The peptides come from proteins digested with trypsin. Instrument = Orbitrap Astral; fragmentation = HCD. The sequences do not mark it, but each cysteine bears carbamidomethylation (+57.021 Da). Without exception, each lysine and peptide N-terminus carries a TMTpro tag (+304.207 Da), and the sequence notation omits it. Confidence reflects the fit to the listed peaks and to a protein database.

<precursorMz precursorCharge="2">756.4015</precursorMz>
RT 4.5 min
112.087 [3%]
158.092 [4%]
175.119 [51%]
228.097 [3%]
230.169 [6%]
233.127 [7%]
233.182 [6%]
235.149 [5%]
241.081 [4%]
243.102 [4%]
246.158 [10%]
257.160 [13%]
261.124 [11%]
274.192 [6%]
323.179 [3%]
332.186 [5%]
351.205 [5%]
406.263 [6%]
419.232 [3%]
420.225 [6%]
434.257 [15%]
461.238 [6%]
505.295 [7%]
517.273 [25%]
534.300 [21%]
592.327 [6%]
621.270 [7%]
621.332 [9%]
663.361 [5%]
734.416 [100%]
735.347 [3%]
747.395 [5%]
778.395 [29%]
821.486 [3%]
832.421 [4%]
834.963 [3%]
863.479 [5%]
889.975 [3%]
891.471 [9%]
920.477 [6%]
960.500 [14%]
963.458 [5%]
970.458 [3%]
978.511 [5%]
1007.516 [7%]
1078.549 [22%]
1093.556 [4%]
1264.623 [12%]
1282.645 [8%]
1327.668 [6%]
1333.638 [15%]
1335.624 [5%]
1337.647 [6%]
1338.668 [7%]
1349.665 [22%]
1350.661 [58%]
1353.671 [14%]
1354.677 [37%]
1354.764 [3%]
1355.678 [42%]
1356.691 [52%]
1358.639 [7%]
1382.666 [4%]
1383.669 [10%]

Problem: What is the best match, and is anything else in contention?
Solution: EASADLSPYVR [99%]

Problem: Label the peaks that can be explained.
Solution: {"imm. R-17": 112.087, "y1-17": 158.092, "y1": 175.119, "internal PY-28": 233.127, "y2-17": 257.160, "internal PY": 261.124, "y2": 274.192, "a1": 406.263, "y3-17": 420.225, "b1": 434.257, "internal LSPY": 461.238, "b2": 505.295, "y4-17": 517.273, "y4": 534.300, "b3": 592.327, "y5": 621.332, "b4": 663.361, "y6": 734.416, "p-18^2+": 747.395, "b5": 778.395, "y7-17": 832.421, "a6": 863.479, "b6": 891.471, "y8": 920.477, "b7-18": 960.500, "b7": 978.511, "y9": 1007.516, "y10": 1078.549}

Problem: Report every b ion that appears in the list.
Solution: b1, b2, b3, b4, b5, b6 and b7.

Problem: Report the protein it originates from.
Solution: AP-3 complex subunit beta-1 (AP3B1, O00203), residues 157 to 167.

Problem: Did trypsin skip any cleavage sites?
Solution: No.

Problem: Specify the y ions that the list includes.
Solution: y1, y2, y4, y5, y6, y8, y9 and y10.